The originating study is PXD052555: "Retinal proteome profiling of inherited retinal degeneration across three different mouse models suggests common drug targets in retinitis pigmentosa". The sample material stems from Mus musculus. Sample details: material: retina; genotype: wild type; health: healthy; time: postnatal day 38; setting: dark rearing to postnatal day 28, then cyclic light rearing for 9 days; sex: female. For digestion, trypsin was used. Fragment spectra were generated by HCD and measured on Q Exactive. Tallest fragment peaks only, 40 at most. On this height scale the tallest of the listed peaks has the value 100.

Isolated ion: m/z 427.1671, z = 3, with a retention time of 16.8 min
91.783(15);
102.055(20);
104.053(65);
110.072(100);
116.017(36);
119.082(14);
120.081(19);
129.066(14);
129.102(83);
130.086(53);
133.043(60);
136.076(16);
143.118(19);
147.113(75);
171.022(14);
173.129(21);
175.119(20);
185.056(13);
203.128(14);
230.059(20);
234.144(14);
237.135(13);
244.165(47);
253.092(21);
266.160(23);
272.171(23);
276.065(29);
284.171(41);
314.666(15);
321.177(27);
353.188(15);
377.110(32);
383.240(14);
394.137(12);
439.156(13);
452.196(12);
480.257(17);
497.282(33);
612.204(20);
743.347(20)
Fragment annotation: 110.072 is immonium H | 129.102 is y(1)-H2O | 147.113 is y(1) | 104.053 is immonium M | 133.043 is a(1) | 130.086 is y(1)-NH3 | 284.171 is y(2) | 497.282 is y(4) | 377.110 is b(3) | 276.065 is b(2) | 266.160 is y(2)-H2O | 743.347 is y(6) | 480.257 is y(4)-NH3 | 314.666 is y(5)++ | 383.240 is y(3) | 237.135 is VH internal | 452.196 is y(7)++
Candidate sequences:
1. C(cam)DTC(cam)DMNVHK | 99%
Modified residues: carbamidomethylation on C1 and carbamidomethylation on C4 | Elemental formula: C48H78N16O19S3 | Calculated monoisotopic mass: 1278.4791 Da | Bonds covered: 8 of 9 | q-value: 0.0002 | Taxon: Mus musculus | Precursor neutral mass: 1278.479 Da | Order not fixed by the main ion series: C1-D2